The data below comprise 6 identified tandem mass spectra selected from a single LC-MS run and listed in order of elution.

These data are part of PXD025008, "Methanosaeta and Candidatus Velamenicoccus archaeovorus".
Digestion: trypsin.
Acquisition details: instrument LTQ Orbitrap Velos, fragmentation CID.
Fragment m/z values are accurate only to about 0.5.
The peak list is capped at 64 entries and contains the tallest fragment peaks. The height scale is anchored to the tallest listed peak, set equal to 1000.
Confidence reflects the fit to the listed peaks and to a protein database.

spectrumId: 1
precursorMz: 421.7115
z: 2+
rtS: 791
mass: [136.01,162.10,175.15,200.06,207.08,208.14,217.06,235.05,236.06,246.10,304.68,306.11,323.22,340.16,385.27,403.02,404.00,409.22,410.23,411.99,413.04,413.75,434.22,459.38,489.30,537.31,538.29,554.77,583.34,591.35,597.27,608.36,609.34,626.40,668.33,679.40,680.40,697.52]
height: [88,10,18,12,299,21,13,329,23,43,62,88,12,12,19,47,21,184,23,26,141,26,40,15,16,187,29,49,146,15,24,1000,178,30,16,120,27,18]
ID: YAAQYAR
Probability correct: 0.99
Next best: none
Order taken from the database: none
Peak assignments: 175.15 (y1); 207.08 (a2); 235.05 (b2); 246.10 (y2); 304.68 (y5 2+); 306.11 (b3); 409.22 (y3); 410.23 (y3 13C); 413.04 (prec-H2O 2+); 434.22 (b4); 537.31 (y4); 538.29 (y4 13C); 597.27 (b5); 608.36 (y5); 609.34 (y5 13C); 668.33 (b6); 679.40 (y6); 680.40 (y6 13C)

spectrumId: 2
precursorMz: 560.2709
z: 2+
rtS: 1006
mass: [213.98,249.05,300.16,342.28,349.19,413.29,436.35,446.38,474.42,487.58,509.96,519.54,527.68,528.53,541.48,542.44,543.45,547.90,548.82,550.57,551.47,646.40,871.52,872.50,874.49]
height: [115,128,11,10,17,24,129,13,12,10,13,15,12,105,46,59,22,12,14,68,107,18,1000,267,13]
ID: TM[Oxidation]PQAEALDK
Probability correct: 0.90
Next best: none
Order taken from the database: T1-M2, P3-K10
Peak assignments: 249.05 (b2); 436.35 (y8 2+); 551.47 (prec-H2O 2+); 871.52 (y8); 872.50 (y8 13C)

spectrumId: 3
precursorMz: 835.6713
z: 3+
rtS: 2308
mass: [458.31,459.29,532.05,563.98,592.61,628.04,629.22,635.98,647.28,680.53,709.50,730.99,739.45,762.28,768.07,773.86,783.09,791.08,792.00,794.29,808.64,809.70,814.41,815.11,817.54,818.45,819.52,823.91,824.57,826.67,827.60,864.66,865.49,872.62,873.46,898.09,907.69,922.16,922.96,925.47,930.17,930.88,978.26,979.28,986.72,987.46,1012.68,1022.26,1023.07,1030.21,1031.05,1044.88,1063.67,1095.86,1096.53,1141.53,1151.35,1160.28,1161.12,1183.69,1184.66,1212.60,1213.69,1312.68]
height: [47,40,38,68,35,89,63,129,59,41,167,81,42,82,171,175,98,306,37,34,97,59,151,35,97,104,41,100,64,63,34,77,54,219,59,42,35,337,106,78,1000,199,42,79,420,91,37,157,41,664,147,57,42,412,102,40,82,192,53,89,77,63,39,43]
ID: GEEMSIDYYM[Oxidation]GSPM[Oxidation]ASEGHPER
Probability correct: 0.98
Next best: none
Order taken from the database: G1-E2, G11-R22
Peak assignments: 635.98 (y12 2+); 647.28 (b6); 709.50 (y13 2+); 730.99 (y19 3+); 762.28 (b7); 773.86 (y20 3+); 791.08 (y14 2+); 872.62 (y15 2+); 925.47 (b8); 930.17 (y16 2+); 986.72 (y17 2+); 1030.21 (y18 2+); 1095.86 (y19 2+); 1160.28 (y20 2+)

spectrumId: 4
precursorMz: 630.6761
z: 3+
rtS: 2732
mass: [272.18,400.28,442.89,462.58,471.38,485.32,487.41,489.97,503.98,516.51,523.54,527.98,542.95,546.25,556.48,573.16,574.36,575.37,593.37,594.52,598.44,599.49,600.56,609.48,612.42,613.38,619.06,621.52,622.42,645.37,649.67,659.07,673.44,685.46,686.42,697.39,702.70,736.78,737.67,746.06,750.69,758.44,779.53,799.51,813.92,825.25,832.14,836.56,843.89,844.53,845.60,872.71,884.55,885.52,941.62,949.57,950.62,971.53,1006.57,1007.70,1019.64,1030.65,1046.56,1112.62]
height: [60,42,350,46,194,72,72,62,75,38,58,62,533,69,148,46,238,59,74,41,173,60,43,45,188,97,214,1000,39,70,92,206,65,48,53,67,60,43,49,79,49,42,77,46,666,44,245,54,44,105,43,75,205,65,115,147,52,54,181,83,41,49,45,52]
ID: KLYGMSVGLGPNVSSPVGK
Probability correct: 0.99
Next best: none
Order taken from the database: K1-M5, S6-V7, P11-N12, P16-K19
Peak assignments: 400.28 (y4); 442.89 (y9 2+); 471.38 (y10 2+); 487.41 (y5); 503.98 (b10 2+); 527.98 (y11 2+); 556.48 (y12 2+); 574.36 (y6); 593.37 (b5); 609.48 (b12 2+); 649.67 (y14 2+); 659.07 (b13 2+); 673.44 (y7); 746.06 (b15 2+); 779.53 (b7); 836.56 (b8); 884.55 (y9); 885.52 (y9 13C); 941.62 (y10); 949.57 (b9); 950.62 (b9 13C); 1006.57 (b10); 1007.70 (b10 13C)

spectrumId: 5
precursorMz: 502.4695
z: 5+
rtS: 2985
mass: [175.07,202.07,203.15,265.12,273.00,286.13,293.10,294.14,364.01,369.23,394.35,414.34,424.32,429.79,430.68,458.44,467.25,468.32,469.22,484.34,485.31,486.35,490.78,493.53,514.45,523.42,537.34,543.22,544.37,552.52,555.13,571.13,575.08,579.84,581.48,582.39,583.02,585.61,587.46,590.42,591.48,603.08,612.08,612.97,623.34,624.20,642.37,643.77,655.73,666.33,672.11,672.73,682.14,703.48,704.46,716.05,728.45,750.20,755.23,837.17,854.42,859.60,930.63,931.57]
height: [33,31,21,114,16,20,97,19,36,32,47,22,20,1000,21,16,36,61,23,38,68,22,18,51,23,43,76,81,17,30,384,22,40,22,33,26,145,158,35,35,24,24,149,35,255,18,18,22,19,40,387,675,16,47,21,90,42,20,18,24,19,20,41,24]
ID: YEAMFIVRPDLKEEDKNAVLK
Probability correct: 0.99
Next best: none
Order taken from the database: Y1-E2, M4-F5, R8-D10, K12-K21
Peak assignments: 265.12 (a2); 293.10 (b2); 364.01 (b3); 429.79 (y11 3+); 585.61 (y15 3+); 587.46 (y10 2+); 612.08 (b10 2+); 623.34 (y16 3+); 672.11 (y17 3+ or y6); 716.05 (y18 3+); 854.42 (b7)

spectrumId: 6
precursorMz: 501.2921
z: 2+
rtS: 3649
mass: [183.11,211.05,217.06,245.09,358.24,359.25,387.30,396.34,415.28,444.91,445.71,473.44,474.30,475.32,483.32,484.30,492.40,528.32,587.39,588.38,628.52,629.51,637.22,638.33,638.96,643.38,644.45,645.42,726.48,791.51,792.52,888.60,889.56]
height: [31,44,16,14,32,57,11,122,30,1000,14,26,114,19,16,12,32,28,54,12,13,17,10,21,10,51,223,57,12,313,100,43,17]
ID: LPFGIDALR
Probability correct: 0.99
Next best: none
Order taken from the database: A7-R9
Peak assignments: 183.11 (a2); 211.05 (b2); 358.24 (b3); 359.25 (y3); 396.34 (y7 2+); 415.28 (b4); 444.91 (y8 2+); 474.30 (y4); 475.32 (y4 13C); 492.40 (prec-H2O 2+); 528.32 (b5); 587.39 (y5); 588.38 (y5 13C); 643.38 (b6); 644.45 (y6); 645.42 (y6 13C); 791.51 (y7); 792.52 (y7 13C); 888.60 (y8); 889.56 (y8 13C)